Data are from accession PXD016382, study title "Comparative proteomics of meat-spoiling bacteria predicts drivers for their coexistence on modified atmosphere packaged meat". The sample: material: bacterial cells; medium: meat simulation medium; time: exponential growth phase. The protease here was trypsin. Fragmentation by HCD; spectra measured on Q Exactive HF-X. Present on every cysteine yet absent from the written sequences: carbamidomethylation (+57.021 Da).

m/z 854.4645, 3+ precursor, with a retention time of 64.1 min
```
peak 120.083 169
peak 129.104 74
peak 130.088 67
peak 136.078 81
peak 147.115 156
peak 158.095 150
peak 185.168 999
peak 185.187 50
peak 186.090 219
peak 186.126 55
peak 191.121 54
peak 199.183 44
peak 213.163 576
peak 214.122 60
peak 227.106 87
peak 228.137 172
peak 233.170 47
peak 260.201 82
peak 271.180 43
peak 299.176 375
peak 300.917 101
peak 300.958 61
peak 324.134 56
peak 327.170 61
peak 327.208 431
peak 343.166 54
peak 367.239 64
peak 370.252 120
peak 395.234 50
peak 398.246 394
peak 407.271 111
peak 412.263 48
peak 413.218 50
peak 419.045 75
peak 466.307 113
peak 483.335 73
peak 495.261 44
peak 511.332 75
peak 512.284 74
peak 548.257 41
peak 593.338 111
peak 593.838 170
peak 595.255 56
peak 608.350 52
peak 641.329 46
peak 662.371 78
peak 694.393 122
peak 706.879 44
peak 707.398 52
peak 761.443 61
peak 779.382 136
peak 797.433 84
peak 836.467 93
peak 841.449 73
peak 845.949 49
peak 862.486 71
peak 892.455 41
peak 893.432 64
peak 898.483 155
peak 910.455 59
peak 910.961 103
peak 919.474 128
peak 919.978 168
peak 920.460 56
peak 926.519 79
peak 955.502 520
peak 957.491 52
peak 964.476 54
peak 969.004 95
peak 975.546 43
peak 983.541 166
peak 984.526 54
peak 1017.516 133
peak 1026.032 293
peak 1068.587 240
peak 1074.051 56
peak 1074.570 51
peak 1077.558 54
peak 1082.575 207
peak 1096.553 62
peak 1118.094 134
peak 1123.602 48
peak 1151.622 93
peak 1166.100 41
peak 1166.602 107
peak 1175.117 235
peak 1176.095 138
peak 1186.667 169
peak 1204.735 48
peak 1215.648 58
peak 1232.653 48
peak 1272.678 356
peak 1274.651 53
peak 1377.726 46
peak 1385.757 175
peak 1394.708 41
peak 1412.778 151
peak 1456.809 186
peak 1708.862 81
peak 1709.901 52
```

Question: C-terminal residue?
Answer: Lysine, i.e. K.

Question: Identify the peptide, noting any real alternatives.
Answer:
1. VLNALNVEN[+0.9840]HALGFLGGFTGEFIK	strong, 95%

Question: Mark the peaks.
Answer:
- imm(F), 120.083
- y1-H2O, 129.104
- y1-NH3, 130.088
- y1, 147.115
- internal-NA-CO, 158.095
- a2, 185.168
- internal-NA, 186.090
- internal-NV-CO, 186.126
- b2, 213.163
- internal-NV, 214.122
- internal-LN, 228.137
- y2, 260.201
- internal-LNA, 299.176
- internal-N[+0.9840]HA, 324.134
- b3, 327.208
- internal-NVE, 343.166
- a4, 370.252
- b4, 398.246
- y3, 407.271
- internal-LNAL, 412.263
- internal-NALN, 413.218
- a5, 483.335
- b5, 511.332
- y5, 593.338
- b6-NH3, 608.350
- y6, 694.393
- y15++, 797.433
- b8-NH3, 836.467
- y7, 841.449
- y16-H2O++, 845.949
- y8, 898.483
- y17-NH3++, 910.961
- y17++, 919.474
- y17++ isotope, 919.978
- y9, 955.502
- y18++, 969.004
- y19-NH3++, 1017.516
- y19++, 1026.032
- y10, 1068.587
- y20-NH3++, 1074.051
- y20++, 1082.575
- y21++, 1118.094
- y22-H2O++, 1166.100
- y22-NH3++, 1166.602
- y22++, 1175.117
- y11, 1215.648
- y12, 1272.678
- y13, 1385.757
- y14, 1456.809